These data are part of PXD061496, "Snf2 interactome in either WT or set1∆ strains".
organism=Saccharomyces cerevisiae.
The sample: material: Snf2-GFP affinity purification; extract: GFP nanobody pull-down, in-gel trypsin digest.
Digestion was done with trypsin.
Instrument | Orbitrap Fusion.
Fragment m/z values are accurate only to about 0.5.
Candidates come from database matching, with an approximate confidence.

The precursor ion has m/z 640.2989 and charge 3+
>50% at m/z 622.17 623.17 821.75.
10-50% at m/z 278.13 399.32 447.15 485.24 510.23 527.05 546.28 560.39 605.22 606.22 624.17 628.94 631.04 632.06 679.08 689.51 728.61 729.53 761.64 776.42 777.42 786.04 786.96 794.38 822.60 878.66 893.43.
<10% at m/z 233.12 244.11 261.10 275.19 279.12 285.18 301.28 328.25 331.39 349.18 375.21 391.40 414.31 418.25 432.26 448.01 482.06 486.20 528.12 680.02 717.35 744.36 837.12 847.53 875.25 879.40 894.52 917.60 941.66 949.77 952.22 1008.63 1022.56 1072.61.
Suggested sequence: YNADVVADNFEFGSDKK (high, 90%)
Modified residues: none; Intensity explained: 28%
What each peak is:
261.10,b2-NH3
275.19,y2
278.13,b2
349.18,b3
447.15,b4-NH3 or y12-H2O 3+
546.28,b5-NH3 or b10-H2O 2+
679.08,y12 2+
728.61,y13 2+
786.04,y14 2+
821.75,y15 2+
878.66,y16 2+